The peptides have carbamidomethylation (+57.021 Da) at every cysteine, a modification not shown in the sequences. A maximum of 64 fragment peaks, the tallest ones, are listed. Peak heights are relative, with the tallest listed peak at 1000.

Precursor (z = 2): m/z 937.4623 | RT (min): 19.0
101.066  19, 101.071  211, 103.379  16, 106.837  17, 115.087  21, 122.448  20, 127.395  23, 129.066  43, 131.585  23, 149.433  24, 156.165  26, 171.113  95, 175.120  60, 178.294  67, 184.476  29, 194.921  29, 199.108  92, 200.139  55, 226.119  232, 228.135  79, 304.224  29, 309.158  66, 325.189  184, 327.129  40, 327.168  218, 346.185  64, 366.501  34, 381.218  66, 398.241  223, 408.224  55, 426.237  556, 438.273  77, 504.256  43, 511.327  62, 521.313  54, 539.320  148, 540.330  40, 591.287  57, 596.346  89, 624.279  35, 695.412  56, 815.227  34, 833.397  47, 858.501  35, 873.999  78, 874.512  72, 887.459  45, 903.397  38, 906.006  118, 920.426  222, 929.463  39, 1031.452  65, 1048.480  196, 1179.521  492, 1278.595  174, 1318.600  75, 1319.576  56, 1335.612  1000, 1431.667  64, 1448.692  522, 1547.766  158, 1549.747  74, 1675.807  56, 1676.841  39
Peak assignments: 101.071 (imm(Q)), 129.066 (int(AG)), 171.113 (a_2), 175.120 (y_1), 199.108 (b_2), 200.139 (int(QV-CO)), 226.119 (int(PQ)), 228.135 (int(QV)), 309.158 (b_3-H2O), 325.189 (int(PQV)), 327.168 (b_3), 346.185 (y_3), 398.241 (a_4), 408.224 (b_4-H2O), 426.237 (b_4), 438.273 (int(PQVI)), 504.256 (y_5), 511.327 (a_5), 521.313 (b_5-H2O), 539.320 (b_5), 591.287 (y_6), 596.346 (b_6), 695.412 (b_7), 833.397 (y_8), 903.397 (y_9-NH3), 920.426 (y_9), 1031.452 (y_10-NH3), 1048.480 (y_10), 1179.521 (y_11), 1278.595 (y_12), 1335.612 (y_13), 1431.667 (y_14-NH3), 1448.692 (y_14), 1547.766 (y_15)
Likeliest peptide: TPQVIGVMQSQNSSAGNR
Estimated probability: 99%
PTMs: none
Chemical formula: C75H128N26O28S
Calculated monoisotopic mass: 1872.9112 Da
Share of listed intensity explained: 82%
Backbone bonds with an ion: 13 of 17
Species: Homo sapiens

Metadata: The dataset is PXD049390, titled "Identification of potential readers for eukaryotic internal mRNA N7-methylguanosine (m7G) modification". Source organism: Homo sapiens. Conditions of this sample: strain: HepG2; material: cell lysate; extract: biotinylated RNA probe streptavidin pull-down; fraction: gel band 08. The sample was digested using trypsin. For these measurements the instrument was Orbitrap Fusion Lumos.